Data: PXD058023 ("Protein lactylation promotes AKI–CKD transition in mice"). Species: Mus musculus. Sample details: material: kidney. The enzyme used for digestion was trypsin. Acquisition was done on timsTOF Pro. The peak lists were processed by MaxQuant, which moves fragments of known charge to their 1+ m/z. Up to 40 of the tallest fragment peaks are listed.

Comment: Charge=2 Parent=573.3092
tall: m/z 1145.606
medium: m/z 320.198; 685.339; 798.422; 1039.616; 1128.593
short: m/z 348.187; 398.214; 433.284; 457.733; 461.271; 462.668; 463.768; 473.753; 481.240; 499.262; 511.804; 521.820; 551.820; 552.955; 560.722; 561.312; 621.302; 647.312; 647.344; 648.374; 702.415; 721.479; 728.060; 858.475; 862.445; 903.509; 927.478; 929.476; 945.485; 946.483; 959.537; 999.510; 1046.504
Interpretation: K[Lactyl]FIWTNHK
Confidence in the match: 0.90
PTMs: lactylation on K1
Formula: C55H80N14O13
Theoretical neutral mass: 1144.6029 Da
Precursor mass error: +0.8 ppm
Share of listed intensity explained: 78%
Taxon: Mus musculus
Measured neutral mass: 1144.604 Da
Order not fixed by the main ion series: none
Peaks accounted for:
- 320.198: a2
- 348.187: b2
- 398.214: y3
- 433.284: a3
- 461.271: b3
- 499.262: y4
- 647.344: b4
- 685.339: y5
- 798.422: y6
- 862.445: b6
- 927.478: y7-H2O
- 945.485: y7
- 946.483: y7 isotope
- 999.510: b7
- 1145.606: precursor